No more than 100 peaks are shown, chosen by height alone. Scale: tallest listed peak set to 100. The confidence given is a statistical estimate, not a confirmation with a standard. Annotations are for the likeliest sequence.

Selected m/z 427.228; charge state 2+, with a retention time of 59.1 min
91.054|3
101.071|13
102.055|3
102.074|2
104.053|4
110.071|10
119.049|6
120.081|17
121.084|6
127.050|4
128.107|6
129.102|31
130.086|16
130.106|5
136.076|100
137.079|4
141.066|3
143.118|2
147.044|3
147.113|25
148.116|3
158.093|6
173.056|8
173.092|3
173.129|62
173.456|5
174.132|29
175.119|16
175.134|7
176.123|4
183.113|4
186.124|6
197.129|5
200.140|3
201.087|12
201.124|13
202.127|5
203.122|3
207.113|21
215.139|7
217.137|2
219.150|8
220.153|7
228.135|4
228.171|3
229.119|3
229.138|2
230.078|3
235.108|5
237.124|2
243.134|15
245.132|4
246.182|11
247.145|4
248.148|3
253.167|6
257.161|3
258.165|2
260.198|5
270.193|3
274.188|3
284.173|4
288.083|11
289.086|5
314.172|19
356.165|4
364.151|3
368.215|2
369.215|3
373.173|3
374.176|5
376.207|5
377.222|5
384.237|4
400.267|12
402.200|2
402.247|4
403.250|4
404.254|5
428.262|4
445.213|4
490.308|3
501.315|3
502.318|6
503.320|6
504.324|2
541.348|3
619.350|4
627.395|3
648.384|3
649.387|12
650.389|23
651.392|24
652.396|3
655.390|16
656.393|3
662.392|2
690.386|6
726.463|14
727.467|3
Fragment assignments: [(147.113, "y(1)"), (246.182, "y(2)"), (377.222, "y(3)"), (490.308, "y(4)"), (619.350, "y(5)"), (690.386, "y(6)"), (235.108, "b(2)"), (364.151, "b(3)"), (129.102, "y(1)-18"), (130.086, "y(1)-17"), (228.171, "y(2)-18"), (207.113, "a(2)"), (314.172, "int(AEL)"), (356.165, "int(ELM-18)"), (374.176, "int(ELM)"), (445.213, "int(AELM)"), (102.055, "Imm-E"), (104.053, "Imm-M"), (136.076, "Imm-Y"), (130.106, "y(1)-18 13C"), (137.079, "Imm-Y 13C"), (148.116, "y(1) 13C")]
Peptide: YAELMVK (firm)
Monoisotopic mass: 852.4415 Da
Matched intensity: 34%
Cleavages seen: 6 of 6
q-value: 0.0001
Protein match: Threonine/alanine tRNA ligase second additional domain protein (HMPREF0397_2077, D5RFU2)
Protein positions: 265-271
Organism: Fusobacterium nucleatum
Precursor neutral mass: 852.441 Da

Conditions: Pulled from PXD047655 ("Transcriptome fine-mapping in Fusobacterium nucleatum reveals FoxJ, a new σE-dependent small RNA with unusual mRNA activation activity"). The sample derives from Fusobacterium nucleatum subsp. nucleatum ATCC 23726. Gel band excision with in-gel trypsin digestion, or reduction/alkylation, acetone precipitation, Lys-C/trypsin digestion of total protein; nanoLC-MS/MS on Orbitrap Fusion ETD with EASY-nLC 1000; MaxQuant label-free quantification. Conditions of this sample: strain: ATCC 23726; material: cells; genome: NZ_CP028109.1. The protease here was trypsin. The mass spectrometer used was Orbitrap Fusion, with HCD as the fragmentation method.